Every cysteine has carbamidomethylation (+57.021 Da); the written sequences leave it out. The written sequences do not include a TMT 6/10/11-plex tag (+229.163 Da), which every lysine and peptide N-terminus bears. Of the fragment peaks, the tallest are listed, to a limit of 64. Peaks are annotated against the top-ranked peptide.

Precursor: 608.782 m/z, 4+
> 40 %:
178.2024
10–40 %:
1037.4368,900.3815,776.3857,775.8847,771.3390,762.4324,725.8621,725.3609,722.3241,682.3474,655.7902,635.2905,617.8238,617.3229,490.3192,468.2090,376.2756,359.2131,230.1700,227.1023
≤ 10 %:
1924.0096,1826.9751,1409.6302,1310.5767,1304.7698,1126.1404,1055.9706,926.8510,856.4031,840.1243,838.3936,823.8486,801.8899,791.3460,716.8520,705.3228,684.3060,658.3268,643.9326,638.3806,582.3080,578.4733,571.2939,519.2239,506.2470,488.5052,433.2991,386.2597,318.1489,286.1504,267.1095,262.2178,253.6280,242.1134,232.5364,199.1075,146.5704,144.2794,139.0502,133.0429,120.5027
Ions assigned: 133.0429 imm C(cam) | 230.1700 whole tag | 359.2131 b1 | 376.2756 y1 | 490.3192 y2 | 506.2470 b2 | 571.2939 b3-CH4SO | 617.3229 y10++ | 617.8238 y10++ iso1 | 635.2905 b3 | 658.3268 b4-CH4SO | 716.8520 y12-NH3++ | 722.3241 b4 | 725.3609 y12++ | 762.4324 y6 | 775.8847 y13++ | 776.3857 y13++ iso1
Sequence: EM(ox)ESCTSEAERDGSGANK
Match confidence: 99%
PTMs: oxidation on M2; Elemental formula: C89[13C]8H160N26[15N]2O40S2; Matched intensity: 35%; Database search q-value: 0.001; Stretches of unproven order: S7-E8, A9-D12, G13-A16

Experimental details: Sampled organism(s): Mus musculus. The sample: run type: fraction series; material: liver; genotype: Hlcs floxed; time: 24 h fasted; tmt mix: eGFP-injected control and iCre-injected Hlcs liver knockout; fraction: 13. enzyme=trypsin. Instrument = Orbitrap Fusion Lumos; fragmentation = HCD.